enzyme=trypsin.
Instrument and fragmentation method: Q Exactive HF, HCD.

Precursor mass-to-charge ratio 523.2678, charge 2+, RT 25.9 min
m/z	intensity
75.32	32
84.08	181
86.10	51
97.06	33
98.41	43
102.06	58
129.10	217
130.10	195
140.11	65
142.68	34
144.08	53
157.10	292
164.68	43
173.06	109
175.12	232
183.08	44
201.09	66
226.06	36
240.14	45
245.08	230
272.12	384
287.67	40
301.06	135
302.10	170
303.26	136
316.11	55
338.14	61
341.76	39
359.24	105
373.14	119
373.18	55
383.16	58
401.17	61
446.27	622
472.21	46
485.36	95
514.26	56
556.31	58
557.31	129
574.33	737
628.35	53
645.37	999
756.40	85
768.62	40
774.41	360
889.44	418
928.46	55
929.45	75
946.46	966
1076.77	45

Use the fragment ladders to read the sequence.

Converting the precursor at m/z 523.2678 (2+) to neutral mass gives 1044.521 Da.

y series, read from the C-terminus, beginning at water plus a proton (19.018):
y1 175.12: +156.10 = R
y? 359.24: +184.12 = tentatively A + L/I, order unknown
y? 446.27: +87.03 = S
y? 574.33: +128.06 = Q
y? 645.37: +71.04 = A
y? 774.41: +129.04 = E
y? 889.44: +115.03 = D
y? 946.46: +57.02 = G
From the last y ion up to MH+: 99.07 = V

Start at 1.007 (a proton) and follow the b series from the N-terminus:
b? 157.10: +156.09 = tentatively R, or G + V, order unknown
b? 272.12: +115.02 = D
b? 401.17: +129.05 = E
b? 472.21: +71.04 = A

These steps get as far as VGDEAQS[184.12 Da]R, leaving the gaps open.

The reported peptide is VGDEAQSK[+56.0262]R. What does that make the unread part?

184.12: K[+56.0262], 184.121 by calculation
The whole peptide comes to 1044.520 Da, against 1044.521 measured.

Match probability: 0.90
Peak annotations: immonium E (102.06); a(2) (129.10); b(2) (157.10); GD internal (173.06); y(1) (175.12); EA-H2O internal (183.08); EA internal (201.09); DE internal (245.08); b(3) (272.12); y(4) 2+ (287.67); GDE internal (302.10); DEA internal (316.11); y(2) (359.24); GDEA internal (373.14); b(4)-H2O (383.16); b(4) (401.17); y(3) (446.27); b(5) (472.21); precursor-H2O 2+ (514.26); y(4)-NH3 (557.31); y(4) (574.33); y(5)-NH3 (628.35); y(5) (645.37); y(6)-H2O (756.40); y(6) (774.41); y(7) (889.44); y(8)-H2O (928.46); y(8) (946.46)